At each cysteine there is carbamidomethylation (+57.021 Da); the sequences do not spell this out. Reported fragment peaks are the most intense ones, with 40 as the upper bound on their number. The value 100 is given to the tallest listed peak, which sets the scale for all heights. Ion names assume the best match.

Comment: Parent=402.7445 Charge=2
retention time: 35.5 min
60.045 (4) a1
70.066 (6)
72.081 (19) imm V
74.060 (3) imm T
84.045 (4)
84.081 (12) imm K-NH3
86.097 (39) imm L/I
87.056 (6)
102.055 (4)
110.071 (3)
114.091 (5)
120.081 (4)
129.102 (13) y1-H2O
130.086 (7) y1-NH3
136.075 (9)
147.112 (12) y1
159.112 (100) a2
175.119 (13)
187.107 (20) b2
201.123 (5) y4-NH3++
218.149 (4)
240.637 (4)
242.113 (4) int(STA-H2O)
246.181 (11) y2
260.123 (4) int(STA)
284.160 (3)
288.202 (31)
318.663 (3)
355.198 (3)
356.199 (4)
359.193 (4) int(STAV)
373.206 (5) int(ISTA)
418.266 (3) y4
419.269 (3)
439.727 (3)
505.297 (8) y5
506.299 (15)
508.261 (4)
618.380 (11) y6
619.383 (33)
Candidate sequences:
1) SVISTAVK, probability 0.99
Modifications: none | Chemical formula: C35H65N9O12 | Calculated monoisotopic mass: 803.4753 Da | Mass error: -1.0 ppm | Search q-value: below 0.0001 | Protein: 6-phosphogluconate dehydrogenase, decarboxylating (RAM_02020, A0A9R0NQT7) | Residues: 409-416 | Organism: Amycolatopsis mediterranei | Residues the ladder does not order: S1-V2, T5-A6

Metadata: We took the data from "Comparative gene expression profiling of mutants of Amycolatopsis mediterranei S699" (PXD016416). Sample species: Amycolatopsis mediterranei S699. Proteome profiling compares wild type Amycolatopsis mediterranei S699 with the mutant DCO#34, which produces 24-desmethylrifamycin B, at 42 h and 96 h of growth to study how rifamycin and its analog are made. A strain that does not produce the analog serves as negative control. The digest was prepared with trypsin. Acquisition instrument: Q Exactive.